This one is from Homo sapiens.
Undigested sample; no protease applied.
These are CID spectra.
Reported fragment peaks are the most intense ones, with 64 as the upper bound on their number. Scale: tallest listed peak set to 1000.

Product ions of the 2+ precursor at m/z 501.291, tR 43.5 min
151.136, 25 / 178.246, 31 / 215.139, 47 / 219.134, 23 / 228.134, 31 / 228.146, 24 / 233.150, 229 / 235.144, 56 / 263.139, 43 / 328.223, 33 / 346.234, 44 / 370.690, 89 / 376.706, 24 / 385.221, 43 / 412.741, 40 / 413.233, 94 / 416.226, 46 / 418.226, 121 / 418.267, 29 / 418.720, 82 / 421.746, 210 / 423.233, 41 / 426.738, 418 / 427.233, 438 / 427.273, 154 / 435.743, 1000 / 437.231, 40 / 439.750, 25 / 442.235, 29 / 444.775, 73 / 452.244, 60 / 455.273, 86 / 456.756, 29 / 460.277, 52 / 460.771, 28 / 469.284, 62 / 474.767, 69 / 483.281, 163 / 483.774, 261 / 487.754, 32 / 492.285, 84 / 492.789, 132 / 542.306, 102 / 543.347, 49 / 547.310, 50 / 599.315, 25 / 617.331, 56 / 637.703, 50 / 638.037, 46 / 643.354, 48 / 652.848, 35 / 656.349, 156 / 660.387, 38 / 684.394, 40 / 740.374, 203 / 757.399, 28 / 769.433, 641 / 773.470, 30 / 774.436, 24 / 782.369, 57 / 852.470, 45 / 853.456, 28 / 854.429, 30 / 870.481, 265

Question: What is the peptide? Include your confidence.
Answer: ARNLSNLTL
Confidence: 99%

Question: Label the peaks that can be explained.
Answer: 215.139 = y2-18; 219.134 = b4-18^2; 228.134 = internal NL; 228.146 = b2; 233.150 = y2; 328.223 = y3-18; 346.234 = y3; 376.706 = b7-17^2; 385.221 = b7^2; 426.738 = b8-18^2; 427.233 = b8-17^2; 435.743 = b8^2; 455.273 = b4; 460.277 = y4; 492.285 = prec-18^2; 542.306 = b5; 547.310 = y5; 656.349 = b6; 769.433 = b7; 774.436 = y7; 852.470 = b8-18; 853.456 = b8-17; 870.481 = b8

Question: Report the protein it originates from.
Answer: T-complex protein 11-like protein 2 (TCP11L2, Q8N4U5), residues 69 to 77.

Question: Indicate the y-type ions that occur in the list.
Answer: y2, y3, y4, y5 and y7.

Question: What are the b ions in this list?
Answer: b2, b4, b5, b6, b7 and b8.

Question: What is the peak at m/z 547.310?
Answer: m/z: 547.310 | Ion: y5 | Description: the last 5 residues (SNLTL), charge 1+